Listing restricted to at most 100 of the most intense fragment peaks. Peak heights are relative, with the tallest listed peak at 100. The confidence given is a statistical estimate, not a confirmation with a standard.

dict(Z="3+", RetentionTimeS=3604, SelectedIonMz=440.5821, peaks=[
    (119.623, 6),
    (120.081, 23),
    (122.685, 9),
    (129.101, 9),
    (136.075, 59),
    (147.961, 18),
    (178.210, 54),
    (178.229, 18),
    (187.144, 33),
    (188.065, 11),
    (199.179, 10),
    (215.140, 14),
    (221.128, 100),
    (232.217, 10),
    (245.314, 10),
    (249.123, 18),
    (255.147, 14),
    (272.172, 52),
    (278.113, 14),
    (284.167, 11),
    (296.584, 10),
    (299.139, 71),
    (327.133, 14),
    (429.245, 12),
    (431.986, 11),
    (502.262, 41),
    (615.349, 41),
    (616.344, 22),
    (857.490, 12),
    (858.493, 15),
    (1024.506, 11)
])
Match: TFTLK[GG]LTEPR
Certainty: very high, 99%
Elemental formula: C59H98N16O18
Calculated mass: 1318.7245 Da
Precursor error: -0.0 ppm
Bonds covered: 5 of 9
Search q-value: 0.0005
Protein's organism: Homo sapiens
Fragment annotation: 120.081 (imm. F); 187.144 (int(TL-CO)); 215.140 (int(TL)); 221.128 (a2); 249.123 (b2); 255.147 (y2-NH3); 272.172 (y2); 429.245 (y6 2+); 502.262 (y4); 615.349 (y5); 857.490 (y6)

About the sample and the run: This one is from Homo sapiens. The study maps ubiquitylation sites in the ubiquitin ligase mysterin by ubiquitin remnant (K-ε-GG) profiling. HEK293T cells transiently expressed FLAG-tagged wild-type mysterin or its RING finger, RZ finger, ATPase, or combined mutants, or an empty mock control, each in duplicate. Sample conditions: strain: HEK293T; material: cells; extract: K-ε-GG ubiquitin remnant peptide enrichment. Protease for the digest: trypsin. Fragment spectra were generated by HCD and measured on Orbitrap Fusion Lumos.